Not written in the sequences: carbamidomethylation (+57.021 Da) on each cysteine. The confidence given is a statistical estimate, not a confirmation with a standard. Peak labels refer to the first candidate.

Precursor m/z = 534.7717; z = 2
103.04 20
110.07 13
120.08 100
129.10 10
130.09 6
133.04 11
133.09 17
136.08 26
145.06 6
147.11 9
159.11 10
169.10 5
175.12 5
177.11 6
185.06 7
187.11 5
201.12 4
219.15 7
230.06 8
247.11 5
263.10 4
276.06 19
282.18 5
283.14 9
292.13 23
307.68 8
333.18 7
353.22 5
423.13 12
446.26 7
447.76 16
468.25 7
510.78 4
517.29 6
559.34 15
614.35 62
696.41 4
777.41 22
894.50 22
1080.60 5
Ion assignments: 147.11 = y1, 333.18 = y3, 446.26 = y4, 517.29 = y5, 614.35 = y6, 307.68 = y6++, 777.41 = y7, 145.06 = b2, 292.13 = b3, 129.10 = y1-H2O, 130.09 = y1-NH3, 169.10 = int(PA), 282.18 = int(PAL), 353.22 = int(PALA), 468.25 = int(PALAD), 120.08 = immonium F, 136.08 = immonium Y
Best match: SGFYPALADK - very strong, 99%
Modifications: none; Molecular formula: C50H73N11O15; Calculated monoisotopic mass: 1067.5288 Da; Share of listed intensity explained: 58%; Cleavages seen: 7 of 9; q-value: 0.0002; Neutral mass: 1067.529 Da; Order taken from the database: S1-G2, A8-D9
Probably mixed in: CDFVSVPTHPTITK, charge 3, m/z 534.60; its peaks: 276.06 = b2, 423.13 = b3, 559.34 = y5, 696.41 = y6, 894.50 = y8, 1080.60 = y10

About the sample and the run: Peptides were generated by digestion with trypsin. Instrument used: Orbitrap Exploris 480. Fragmentation used: HCD.